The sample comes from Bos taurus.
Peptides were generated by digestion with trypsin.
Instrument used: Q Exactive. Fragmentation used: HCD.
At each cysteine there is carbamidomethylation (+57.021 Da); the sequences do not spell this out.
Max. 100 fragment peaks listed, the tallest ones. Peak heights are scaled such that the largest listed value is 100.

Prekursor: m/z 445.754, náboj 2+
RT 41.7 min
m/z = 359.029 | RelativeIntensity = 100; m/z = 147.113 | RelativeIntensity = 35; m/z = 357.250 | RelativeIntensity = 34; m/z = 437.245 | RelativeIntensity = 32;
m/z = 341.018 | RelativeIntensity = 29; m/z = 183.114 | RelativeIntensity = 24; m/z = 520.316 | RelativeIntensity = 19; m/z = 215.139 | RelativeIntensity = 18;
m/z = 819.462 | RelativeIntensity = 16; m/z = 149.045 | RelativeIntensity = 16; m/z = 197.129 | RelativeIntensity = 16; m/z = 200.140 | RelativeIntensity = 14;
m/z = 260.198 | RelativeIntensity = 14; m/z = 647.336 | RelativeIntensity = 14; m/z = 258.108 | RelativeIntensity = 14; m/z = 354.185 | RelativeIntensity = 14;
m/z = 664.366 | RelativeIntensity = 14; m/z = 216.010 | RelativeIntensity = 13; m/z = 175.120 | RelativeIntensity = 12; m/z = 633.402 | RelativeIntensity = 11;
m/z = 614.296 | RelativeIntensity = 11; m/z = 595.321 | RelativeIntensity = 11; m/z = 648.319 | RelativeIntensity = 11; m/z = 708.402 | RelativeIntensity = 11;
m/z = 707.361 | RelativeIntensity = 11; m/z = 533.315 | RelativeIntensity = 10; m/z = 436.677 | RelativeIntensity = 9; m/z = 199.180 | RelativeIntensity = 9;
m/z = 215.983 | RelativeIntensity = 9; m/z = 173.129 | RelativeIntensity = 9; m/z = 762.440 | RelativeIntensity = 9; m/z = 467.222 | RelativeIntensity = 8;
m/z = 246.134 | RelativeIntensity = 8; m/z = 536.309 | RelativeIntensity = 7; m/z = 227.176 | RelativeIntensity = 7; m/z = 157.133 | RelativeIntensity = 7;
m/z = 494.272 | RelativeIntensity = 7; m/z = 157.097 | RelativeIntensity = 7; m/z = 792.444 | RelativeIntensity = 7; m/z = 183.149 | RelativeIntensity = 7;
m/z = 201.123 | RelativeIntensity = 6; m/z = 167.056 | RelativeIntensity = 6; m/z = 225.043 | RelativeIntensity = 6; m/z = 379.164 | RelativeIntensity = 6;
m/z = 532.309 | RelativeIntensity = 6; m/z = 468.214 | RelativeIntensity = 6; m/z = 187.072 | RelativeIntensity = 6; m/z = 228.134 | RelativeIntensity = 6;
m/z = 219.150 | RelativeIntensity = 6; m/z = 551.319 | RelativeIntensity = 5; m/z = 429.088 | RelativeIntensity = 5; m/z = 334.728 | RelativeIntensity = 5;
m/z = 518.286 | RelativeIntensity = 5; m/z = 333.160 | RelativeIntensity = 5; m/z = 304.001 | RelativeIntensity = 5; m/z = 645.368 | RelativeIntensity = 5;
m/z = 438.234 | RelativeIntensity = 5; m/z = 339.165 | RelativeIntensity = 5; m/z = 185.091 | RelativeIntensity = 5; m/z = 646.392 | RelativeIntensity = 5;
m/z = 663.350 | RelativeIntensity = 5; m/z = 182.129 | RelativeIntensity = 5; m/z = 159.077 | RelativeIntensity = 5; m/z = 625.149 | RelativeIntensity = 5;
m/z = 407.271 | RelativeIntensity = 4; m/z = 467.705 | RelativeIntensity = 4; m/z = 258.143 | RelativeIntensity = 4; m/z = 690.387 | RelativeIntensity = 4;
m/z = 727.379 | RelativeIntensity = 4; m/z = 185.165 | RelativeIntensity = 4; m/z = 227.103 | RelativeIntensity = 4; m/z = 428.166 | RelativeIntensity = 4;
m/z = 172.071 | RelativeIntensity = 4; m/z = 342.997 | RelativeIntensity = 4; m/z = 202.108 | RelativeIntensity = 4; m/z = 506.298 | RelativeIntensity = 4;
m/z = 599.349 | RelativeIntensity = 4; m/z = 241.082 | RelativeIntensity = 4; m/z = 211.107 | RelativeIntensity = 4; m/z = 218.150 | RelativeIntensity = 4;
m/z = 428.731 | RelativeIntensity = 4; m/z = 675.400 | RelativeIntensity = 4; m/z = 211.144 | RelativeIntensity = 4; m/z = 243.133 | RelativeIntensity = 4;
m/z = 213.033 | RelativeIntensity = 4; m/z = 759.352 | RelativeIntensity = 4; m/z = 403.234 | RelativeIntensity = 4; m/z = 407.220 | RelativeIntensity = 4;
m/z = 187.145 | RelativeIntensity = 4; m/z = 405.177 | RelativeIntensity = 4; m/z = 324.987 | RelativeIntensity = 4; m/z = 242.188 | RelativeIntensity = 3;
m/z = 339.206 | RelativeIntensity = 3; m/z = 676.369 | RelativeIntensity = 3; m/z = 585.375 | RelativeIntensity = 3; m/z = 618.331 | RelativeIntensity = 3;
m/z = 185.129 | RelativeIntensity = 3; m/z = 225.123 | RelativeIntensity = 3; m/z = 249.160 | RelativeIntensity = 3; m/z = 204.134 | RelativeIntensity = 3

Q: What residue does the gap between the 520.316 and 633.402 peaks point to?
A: Observed 113.086, residue mass 113.084, matched to leucine or isoleucine (L/I).

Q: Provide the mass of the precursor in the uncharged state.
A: Take the m/z, subtract 1.00728, multiply what remains by 2, and you get 889.493 Da.

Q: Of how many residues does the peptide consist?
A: 8 residues in total.

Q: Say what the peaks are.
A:
- y1, 147.113
- y2, 260.198
- y3, 357.250
- y4, 520.316
- y5, 633.402
- y6, 762.440
- y7, 819.462
- b3, 258.108
- y2-H2O, 242.188
- prec-NH3^2+, 437.245

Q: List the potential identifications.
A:
1. AGEIYPIK [almost certain]

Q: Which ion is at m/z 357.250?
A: The peak at m/z 357.250 is assigned to y3, which represents the last 3 residues (PIK), charge 1+.

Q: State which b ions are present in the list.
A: b3.

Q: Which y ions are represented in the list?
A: y1, y2, y3, y4, y5, y6 and y7.

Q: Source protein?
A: Caspase-4 (CASP4, Q5E9C1), residues 122 to 129.